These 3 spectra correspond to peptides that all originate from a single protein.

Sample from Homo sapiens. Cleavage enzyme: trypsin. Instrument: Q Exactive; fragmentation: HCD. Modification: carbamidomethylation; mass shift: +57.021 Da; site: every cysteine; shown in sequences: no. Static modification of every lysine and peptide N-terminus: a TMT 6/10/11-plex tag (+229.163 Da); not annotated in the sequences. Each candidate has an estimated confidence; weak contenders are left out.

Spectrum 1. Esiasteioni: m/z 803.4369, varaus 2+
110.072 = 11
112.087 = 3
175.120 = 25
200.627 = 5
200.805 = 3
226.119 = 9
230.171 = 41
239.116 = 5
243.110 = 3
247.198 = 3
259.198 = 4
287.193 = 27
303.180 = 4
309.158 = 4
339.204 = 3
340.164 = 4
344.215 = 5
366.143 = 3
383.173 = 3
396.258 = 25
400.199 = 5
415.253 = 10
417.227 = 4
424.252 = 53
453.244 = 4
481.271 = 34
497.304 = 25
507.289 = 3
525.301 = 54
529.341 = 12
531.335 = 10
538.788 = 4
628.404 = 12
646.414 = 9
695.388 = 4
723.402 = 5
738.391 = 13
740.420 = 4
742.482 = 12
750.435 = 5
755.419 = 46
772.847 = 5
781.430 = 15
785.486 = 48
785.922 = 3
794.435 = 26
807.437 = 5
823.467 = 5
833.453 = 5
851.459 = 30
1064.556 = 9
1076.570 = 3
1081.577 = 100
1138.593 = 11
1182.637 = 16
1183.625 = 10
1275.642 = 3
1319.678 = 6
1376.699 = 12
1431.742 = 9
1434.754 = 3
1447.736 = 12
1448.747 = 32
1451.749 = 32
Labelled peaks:
175.120,y1 +R
303.180,y2 +Q
417.227,y3 +N
755.419,y7
1081.577,y10 +PTQ
1182.637,y11 +T
1319.678,y12 +H
287.193,b1 +G
424.252,b2 +H
525.301,b3 +T
723.402,b5 +PT
851.459,b6 +Q
1076.570,b9 +PGA
538.788,b9++
1431.742,b12 +LNQ
400.199,y3-NH3
738.391,y7-NH3
1064.556,y10-NH3
507.289,b3-H2O
833.453,b6-H2O
259.198,a1
396.258,a2
497.304,a3
823.467,a6
794.435,prec-H2O++
226.119,QP internal
239.116,HT internal
243.110,NQ internal
339.204,PGAL internal
453.244,PGALN internal
110.072,imm(H)
112.087,imm(R-NH3)
230.171,intact tag
Match: GHTPTQPGALNQR
P(correct): 0.99

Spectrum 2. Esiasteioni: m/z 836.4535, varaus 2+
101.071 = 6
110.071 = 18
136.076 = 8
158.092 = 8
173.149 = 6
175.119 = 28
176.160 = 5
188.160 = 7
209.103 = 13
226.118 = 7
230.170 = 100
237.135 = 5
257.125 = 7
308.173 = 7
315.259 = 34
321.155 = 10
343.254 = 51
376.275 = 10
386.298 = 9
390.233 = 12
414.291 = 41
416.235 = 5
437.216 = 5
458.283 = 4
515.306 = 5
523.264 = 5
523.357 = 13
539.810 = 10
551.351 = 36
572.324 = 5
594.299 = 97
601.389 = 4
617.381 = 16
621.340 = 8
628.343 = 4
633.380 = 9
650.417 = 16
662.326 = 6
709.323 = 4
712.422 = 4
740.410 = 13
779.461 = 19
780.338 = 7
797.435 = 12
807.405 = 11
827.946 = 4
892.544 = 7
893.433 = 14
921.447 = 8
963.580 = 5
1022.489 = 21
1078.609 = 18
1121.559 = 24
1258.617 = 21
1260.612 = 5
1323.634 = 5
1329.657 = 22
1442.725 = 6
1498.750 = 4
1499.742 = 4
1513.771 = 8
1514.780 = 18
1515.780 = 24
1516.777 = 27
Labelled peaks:
175.119,y1 +R
523.264,y4 +GQY
594.299,y5 +A
709.323,y6 +D
1022.489,y9 +ELA
1121.559,y10 +V
1258.617,y11 +H
1329.657,y12 +A
343.254,b1 +I
414.291,b2 +A
551.351,b3 +H
650.417,b4 +V
779.461,b5 +E
892.544,b6 +L
963.580,b7 +A
1078.609,b8 +D
539.810,b8++
158.092,y1-NH3
321.155,y2-NH3
315.259,a1
386.298,a2
523.357,a3
827.946,prec-NH3++
209.103,AH internal
237.135,HV internal
257.125,AGQ internal
308.173,AHV internal
437.216,AHVE internal
101.071,imm(Q)
110.071,imm(H)
136.076,imm(Y)
230.170,intact tag
Match: IAHVELADAGQYR
P(correct): 0.99

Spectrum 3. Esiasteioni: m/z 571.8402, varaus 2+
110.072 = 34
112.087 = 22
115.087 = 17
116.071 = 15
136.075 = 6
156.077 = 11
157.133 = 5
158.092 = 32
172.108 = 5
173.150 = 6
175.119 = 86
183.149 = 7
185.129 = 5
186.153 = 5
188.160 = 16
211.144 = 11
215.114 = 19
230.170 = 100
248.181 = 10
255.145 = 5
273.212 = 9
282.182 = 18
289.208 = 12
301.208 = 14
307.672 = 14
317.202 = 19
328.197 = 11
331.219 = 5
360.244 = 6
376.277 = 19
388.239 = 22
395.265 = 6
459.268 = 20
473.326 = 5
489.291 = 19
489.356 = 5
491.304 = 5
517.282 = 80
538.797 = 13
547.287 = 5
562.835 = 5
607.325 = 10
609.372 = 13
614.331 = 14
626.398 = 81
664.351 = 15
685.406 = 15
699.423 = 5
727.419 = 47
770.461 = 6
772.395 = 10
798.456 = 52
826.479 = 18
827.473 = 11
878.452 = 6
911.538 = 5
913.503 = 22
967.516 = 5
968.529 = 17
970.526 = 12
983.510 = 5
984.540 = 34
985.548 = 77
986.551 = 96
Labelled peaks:
175.119,y1 +R
626.398,y6
826.479,y8 +AE
317.202,b1 +S
388.239,b2 +A
517.282,b3 +E
614.331,b4 +P
727.419,b5 +L
798.456,b6 +A
911.538,b7 +L
158.092,y1-NH3
215.114,y2-NH3
328.197,y3-NH3
609.372,y6-NH3
289.208,a1
360.244,a2
489.291,a3
699.423,a5
770.461,a6
562.835,prec-H2O++
157.133,LA-CO internal
183.149,PL-CO internal
185.129,LA internal
211.144,PL internal
282.182,PLA internal
395.265,PLAL internal
112.087,imm(R-NH3)
230.170,intact tag
Match: SAEPLALGR
P(correct): 0.99

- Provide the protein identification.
  Basement membrane-specific heparan sulfate proteoglycan core protein (HSPG2, P98160).